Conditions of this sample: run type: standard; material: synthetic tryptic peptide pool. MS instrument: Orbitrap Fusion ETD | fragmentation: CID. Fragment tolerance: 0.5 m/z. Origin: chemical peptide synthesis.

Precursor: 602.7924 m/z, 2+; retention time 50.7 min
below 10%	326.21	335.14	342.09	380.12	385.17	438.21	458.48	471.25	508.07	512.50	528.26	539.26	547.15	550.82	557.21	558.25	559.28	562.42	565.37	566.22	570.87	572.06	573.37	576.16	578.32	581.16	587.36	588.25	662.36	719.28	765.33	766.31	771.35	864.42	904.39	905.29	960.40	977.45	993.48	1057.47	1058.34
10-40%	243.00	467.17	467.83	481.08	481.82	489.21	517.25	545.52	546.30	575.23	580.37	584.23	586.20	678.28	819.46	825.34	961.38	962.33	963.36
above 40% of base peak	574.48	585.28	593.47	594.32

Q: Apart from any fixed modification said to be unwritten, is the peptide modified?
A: None to report.

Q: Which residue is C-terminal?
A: That is lysine (K).

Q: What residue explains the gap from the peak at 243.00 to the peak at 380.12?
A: The gap amounts to 137.12; the matching residue is histidine (H) at residue mass 137.06.

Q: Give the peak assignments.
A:
- y3 +GMK, 335.14
- y6 +DIV, 662.36
- y7 +Y, 825.34
- y8 +H, 962.33
- y8^2+, 481.82
- y9^2+ +A, 517.25
- b3 +NGA, 243.00
- b4 +H, 380.12
- b7 +YDI, 771.35
- b10 +VGM, 1058.34
- parent-H2O^2+, 593.47

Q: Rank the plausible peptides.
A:
1. NGAHYDIVGMK [99%]

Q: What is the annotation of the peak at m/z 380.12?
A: The ion observed at m/z 380.12 is b4. It represents the first 4 residues (NGAH), charge 1+.